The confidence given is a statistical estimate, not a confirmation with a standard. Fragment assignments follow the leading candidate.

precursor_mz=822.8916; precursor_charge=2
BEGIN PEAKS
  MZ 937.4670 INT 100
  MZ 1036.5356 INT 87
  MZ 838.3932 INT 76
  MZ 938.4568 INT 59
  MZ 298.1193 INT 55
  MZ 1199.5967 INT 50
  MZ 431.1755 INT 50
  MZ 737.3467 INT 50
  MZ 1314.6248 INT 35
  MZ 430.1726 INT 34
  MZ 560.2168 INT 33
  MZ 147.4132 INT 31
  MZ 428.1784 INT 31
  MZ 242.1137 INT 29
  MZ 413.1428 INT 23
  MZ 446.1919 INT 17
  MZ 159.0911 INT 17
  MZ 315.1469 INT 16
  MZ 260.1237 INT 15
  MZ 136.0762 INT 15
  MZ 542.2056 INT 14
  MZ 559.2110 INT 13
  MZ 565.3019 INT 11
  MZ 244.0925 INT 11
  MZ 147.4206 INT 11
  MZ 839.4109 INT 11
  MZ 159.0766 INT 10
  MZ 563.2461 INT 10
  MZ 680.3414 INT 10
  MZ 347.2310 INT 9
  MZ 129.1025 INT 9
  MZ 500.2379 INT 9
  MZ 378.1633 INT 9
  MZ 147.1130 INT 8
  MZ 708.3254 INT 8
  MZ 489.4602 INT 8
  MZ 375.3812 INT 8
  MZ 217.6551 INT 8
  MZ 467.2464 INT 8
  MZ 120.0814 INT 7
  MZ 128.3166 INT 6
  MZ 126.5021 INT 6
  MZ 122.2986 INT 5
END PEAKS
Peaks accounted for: y1-H2O 129.1025; imm(Y) 136.0762; y1 147.1130; b2 159.0766; imm(W) 159.0911; b3-H2O 242.1137; b3 260.1237; y3 347.2310; b5-H2O 428.1784; b5 446.1919; y4 565.3019; b7 708.3254; y6 737.3467; y7 838.3932; y8 937.4670; y9 1036.5356; y10 1199.5967; y11 1314.6248
Possible sequences:
* TGTADYVVTGDW(diox)SLK, probability 90%
Mods: dioxidation on W12 | Elemental formula: C72H109N17O27 | Theoretical neutral mass: 1643.7679 Da | Matched intensity: 56% | Backbone bonds with an ion: 11 of 14 | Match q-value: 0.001

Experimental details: Organisms in this study: Spodoptera frugiperda and Trichoplusia ni. Experimental condition: strain: High Five; material: cells; extract: tryptic peptides, high pH reversed-phase prefractionated; method: MaxQuant Andromeda peak list, HCD FTMS. The protease here was trypsin. Charge deconvolution was applied to those fragments whose charge was readable.